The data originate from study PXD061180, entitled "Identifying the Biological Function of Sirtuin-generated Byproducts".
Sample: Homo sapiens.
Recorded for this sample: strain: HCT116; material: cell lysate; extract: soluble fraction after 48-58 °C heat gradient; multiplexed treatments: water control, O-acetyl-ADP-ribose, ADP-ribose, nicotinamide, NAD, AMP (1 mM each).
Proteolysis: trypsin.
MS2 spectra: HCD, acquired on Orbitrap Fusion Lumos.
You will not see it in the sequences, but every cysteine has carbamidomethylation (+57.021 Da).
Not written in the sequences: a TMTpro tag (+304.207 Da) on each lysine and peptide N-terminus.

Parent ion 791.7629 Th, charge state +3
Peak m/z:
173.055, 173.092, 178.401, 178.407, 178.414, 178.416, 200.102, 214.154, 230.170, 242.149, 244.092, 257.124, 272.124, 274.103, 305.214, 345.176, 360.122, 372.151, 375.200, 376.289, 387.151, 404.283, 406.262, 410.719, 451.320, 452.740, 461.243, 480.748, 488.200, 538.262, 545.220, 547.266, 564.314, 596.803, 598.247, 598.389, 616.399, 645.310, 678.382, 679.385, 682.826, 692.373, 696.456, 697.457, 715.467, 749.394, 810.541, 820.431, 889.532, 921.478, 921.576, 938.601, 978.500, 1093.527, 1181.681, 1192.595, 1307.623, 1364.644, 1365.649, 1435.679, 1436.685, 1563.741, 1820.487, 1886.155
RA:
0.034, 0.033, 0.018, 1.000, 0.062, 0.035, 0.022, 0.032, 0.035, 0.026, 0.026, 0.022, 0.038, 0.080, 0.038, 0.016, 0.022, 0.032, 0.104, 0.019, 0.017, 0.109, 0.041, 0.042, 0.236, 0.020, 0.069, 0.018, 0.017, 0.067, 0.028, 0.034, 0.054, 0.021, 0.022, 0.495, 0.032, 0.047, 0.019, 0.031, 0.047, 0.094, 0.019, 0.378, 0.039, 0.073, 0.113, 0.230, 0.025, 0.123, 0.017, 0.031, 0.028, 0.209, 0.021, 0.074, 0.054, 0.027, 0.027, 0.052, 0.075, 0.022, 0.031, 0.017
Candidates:
#1 VCQGATGDVDGAQIVFK (99%)
Mods: only the fixed ones
Chemical formula: C91[13C]14H171N23[15N]4O32S
Theoretical neutral mass: 2372.2655 Da
Precursor error: +0.6 ppm
Intensity explained: 60%
Cleavages seen: 16 of 16
Protein match: Tetratricopeptide repeat protein 39C (TTC39C, Q8N584)
Species: Homo sapiens
Observed mass: 2372.267 Da
Termini: one end was not made by the enzyme
Residues the ladder does not order: none
Assigned peaks: 598.389 y2, 697.457 y3, 451.320 y1, 820.431 b5, 1093.527 b8, 921.478 b6, 810.541 y4, 404.283 b1, 692.373 b3, 274.103 int(TGD), 1436.685 b12 iso1, 1192.595 b9, 749.394 b4, 564.314 b2, 1307.623 b10, 1435.679 b12, 272.124 int(GDV), 305.214 tag ion, 173.055 int(GD), 173.092 int(AT), 214.154 int(QI-CO), 372.151 int(DGAQ), 938.601 y5, 978.500 b7, 1365.649 b11 iso1, 1364.644 b11, 244.092 int(DGA), 242.149 int(QI), 257.124 int(QGA), 200.102 int(AQ), 1563.741 b13, 1181.681 y8, 376.289 a1, 387.151 int(GDVD), 921.576 y5-NH3